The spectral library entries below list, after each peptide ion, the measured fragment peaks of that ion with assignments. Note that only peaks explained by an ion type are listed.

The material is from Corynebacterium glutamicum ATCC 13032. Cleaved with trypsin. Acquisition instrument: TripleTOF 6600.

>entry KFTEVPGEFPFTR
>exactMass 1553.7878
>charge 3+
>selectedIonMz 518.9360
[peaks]
120.081;100.00 [immonium F] 276.166;16.42 [b(2)] 423.239;22.72 [y(3)] 478.266;6.19 [a(4)]
503.262;9.54 [y(4)-NH3] 506.255;10.85 [b(4)] 577.337;5.15 [a(5)] 605.332;6.17 [b(5)]
667.358;16.61 [y(5)] 853.417;10.16 [y(7)] 950.478;6.17 [y(8)]
END
Confidence: firm, 99%

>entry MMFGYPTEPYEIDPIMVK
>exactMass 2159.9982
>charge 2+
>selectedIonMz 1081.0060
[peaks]
120.078;21.61 [immonium F] 136.077;68.90 [immonium Y] 147.110;29.03 [y(1)] 235.096;42.77 [a(2)]
246.177;17.55 [y(2)] 263.093;24.99 [b(2)] 326.169;18.24 [IDP internal] 342.187;14.86 [PIM internal]
377.218;16.88 [y(3)] 441.256;31.74 [PIMV internal] 587.352;100.00 [y(5)] 618.277;60.99 [PYEID internal]
702.398;22.07 [y(6)] 727.305;11.04 [b(6)] 815.469;6.75 [y(7)] 1204.641;27.69 [y(10)]
END
Confidence: firm, 99%